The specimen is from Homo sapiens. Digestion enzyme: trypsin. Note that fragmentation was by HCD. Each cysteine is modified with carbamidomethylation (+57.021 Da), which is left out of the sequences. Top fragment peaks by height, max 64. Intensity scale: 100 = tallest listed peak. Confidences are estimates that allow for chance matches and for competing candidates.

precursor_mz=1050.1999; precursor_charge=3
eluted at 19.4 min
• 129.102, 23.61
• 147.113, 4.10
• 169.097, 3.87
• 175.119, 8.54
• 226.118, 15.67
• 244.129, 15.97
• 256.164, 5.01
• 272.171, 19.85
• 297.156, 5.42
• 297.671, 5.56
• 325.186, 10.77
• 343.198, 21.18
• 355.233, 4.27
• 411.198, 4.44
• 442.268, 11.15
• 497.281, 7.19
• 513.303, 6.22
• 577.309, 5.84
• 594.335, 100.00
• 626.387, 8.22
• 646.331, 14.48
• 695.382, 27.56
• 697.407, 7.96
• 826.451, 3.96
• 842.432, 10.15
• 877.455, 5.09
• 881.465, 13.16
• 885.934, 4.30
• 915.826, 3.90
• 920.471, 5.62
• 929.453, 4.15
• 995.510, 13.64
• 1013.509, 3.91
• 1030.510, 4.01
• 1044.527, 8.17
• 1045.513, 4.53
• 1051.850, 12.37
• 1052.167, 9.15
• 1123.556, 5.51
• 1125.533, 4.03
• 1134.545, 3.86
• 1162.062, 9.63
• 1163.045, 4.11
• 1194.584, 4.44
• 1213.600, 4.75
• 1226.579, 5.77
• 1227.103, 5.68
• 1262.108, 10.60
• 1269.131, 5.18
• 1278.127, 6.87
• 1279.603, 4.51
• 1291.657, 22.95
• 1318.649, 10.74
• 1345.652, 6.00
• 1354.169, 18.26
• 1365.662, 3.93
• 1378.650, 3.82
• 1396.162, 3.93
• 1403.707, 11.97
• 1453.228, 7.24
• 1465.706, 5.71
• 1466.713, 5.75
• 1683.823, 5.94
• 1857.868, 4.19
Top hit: DKVVALAEGREWSLESSPAQNWTPPQPR
Match confidence: 99%
Mods: none; Mass error: +1.3 ppm; Intensity explained: 81%; Backbone bonds with an ion: 18 of 27; Protein match: ADP-ribosylation factor GTPase-activating protein 1 (ARFGAP1, Q8N6T3); Residues: 113-140; Species: Homo sapiens; Observed mass: 3147.578 Da
Annotated peaks:
m/z 594.34: y5
m/z 695.38: y6
m/z 1291.66: y11
m/z 343.20: b3
m/z 272.17: y2
m/z 1354.17: y24++
m/z 244.13: b2
m/z 226.12: b2-H2O
m/z 646.33: y11++
m/z 995.51: y8
m/z 881.47: y7
m/z 1403.71: y25++
m/z 442.27: b4
m/z 325.19: b3-H2O
m/z 1318.65: y23++
m/z 1262.11: y22++
m/z 842.43: b15++
m/z 1162.06: y20++
m/z 175.12: y1
m/z 626.39: b6
m/z 1044.53: prec-NH3+++
m/z 1453.23: y26++
m/z 497.28: y4
m/z 1278.13: b23++
m/z 513.30: b5
m/z 1345.65: y24-NH3++
m/z 577.31: y5-NH3
m/z 1226.58: y21++
m/z 1466.71: y13 isotope
m/z 1465.71: y13
m/z 920.47: b17-H2O++
m/z 297.67: y5++
m/z 1123.56: y9
m/z 297.16: int(PAQ)
m/z 1269.13: b23-H2O++
m/z 877.46: b16-NH3++
m/z 256.16: int(ALA)
m/z 411.20: int(PAQN)
m/z 1194.58: y10
m/z 355.23: int(VALA)
m/z 929.45: b17++
m/z 826.45: b8
m/z 1013.51: b19++
m/z 169.10: int(PA)
m/z 1134.55: b21++